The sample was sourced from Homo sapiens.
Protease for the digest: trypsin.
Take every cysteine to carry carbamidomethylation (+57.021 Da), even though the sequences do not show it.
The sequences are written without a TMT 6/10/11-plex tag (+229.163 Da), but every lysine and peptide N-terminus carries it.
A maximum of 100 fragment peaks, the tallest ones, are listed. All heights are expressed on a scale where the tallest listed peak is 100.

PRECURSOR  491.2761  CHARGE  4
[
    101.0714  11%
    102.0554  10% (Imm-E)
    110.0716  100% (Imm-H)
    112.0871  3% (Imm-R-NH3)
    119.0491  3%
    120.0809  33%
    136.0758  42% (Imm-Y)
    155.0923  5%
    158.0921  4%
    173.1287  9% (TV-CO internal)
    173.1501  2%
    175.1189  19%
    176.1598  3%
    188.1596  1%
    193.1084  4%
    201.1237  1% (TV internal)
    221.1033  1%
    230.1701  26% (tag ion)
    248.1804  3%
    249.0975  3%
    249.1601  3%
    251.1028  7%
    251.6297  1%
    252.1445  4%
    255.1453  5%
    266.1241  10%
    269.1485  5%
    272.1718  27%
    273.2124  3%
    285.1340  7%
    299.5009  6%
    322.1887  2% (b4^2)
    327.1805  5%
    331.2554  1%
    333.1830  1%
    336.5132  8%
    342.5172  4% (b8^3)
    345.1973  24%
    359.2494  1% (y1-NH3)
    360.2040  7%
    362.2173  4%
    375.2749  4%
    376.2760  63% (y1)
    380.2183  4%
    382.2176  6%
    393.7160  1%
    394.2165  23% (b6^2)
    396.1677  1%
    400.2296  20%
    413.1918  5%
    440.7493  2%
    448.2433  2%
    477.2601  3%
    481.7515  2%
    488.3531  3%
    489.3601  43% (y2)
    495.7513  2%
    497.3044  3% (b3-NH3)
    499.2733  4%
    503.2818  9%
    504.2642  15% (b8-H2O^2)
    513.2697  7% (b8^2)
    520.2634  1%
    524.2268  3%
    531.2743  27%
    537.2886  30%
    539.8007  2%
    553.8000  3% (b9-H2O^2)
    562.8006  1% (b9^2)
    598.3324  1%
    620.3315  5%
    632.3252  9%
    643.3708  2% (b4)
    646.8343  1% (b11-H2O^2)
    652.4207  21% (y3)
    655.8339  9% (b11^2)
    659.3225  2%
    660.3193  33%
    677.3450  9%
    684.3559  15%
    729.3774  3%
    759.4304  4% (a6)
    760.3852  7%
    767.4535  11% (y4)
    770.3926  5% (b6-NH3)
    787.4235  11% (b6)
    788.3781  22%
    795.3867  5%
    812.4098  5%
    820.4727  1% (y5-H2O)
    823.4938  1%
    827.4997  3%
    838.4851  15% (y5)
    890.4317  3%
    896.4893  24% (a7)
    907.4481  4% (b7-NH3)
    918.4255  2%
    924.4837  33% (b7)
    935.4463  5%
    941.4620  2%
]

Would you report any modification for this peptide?
Negative.

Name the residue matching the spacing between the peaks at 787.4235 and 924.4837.
Measured gap 137.0602 versus residue mass 137.0589: a match to histidine (H).

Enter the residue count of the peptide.
It contains 14 residues.

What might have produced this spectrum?
RAGESGHTVADYLK (0.99)

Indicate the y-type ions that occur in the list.
y1, y2, y3, y4 and y5.

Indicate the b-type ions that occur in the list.
b4, b6, b7, b8, b9 and b11.

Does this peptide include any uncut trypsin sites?
The peptide has 1, after R1.